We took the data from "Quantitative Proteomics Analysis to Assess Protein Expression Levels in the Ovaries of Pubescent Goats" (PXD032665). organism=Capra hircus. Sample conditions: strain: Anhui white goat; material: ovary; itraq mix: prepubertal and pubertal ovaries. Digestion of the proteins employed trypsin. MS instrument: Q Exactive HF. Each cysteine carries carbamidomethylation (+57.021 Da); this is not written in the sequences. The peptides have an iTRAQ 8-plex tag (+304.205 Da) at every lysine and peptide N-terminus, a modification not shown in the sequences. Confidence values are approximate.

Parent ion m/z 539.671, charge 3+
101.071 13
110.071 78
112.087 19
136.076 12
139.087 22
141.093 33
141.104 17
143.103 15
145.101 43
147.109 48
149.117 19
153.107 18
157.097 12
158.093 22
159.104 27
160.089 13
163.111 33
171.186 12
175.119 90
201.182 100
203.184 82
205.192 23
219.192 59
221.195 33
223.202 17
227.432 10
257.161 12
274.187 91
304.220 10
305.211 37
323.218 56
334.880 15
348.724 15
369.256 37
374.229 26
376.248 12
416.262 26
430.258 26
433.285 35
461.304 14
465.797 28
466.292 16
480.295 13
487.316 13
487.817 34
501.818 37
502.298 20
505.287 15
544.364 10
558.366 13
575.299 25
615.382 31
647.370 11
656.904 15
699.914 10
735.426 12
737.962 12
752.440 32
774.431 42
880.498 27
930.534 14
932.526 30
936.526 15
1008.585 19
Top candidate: KQHLVEVR
Reliability: 99%
Runners-up: n/a
Elemental formula: C58[13C]14H125N21[15N]2O18
Share of listed intensity explained: 33%
Backbone bonds with an ion: 6 of 7
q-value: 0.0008
Order not fixed by the main ion series: V5-E6
Fragment ions:
| m/z | ion |
|---|---|
| 175.119 | y(1) +R |
| 274.187 | y(2) +V |
| 502.298 | y(4) +VE |
| 615.382 | y(5) +L |
| 752.440 | y(6) +H |
| 880.498 | y(7) +Q |
| 369.256 | b(1)++ +K |
| 433.285 | b(2)++ +Q |
| 501.818 | b(3)++ +H |
| 558.366 | b(4)++ +L |
| 158.093 | y(1)-NH3 |
| 257.161 | y(2)-NH3 |
| 101.071 | Q immonium |
| 110.071 | H immonium |
| 112.087 | R-NH3 immonium |
| 305.211 | tag ion |